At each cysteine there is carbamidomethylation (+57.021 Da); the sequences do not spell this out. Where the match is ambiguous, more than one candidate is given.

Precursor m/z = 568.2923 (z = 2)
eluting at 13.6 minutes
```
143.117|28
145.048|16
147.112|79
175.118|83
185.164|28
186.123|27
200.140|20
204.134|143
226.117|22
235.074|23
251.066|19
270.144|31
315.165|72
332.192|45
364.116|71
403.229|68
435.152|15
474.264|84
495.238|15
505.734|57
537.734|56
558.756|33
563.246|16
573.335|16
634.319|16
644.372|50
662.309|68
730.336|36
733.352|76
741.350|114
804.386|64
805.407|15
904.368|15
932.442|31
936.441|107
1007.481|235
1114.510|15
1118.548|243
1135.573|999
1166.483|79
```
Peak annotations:
147.112	y1+ +K
204.134	y2+ +G
332.192	y3+ +Q
403.229	y4+ +A
474.264	y5+ +A
573.335	y6+ +V
644.372	y7+ +A
936.441	y9+ +M[Dioxidation]E
1007.481	y10+ +A
200.140	b2+ +KA
563.246	b5+ +M[Dioxidation]EA
662.309	b6+ +V
733.352	b7+ +A
804.386	b8+ +A
932.442	b9+ +Q
495.238	b10++ +G
186.123	y2-H2O+
315.165	y3-NH3+
634.319	a6+
1135.573	precursor+
364.116	int. AM[Dioxidation]E
435.152	int. AM[Dioxidation]EA
Sequence: KAM[Dioxidation]EAVAAQGK (prob. 75%); or anything else (prob. 25%)

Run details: Sample organism: Homo sapiens. The sample was digested using trypsin.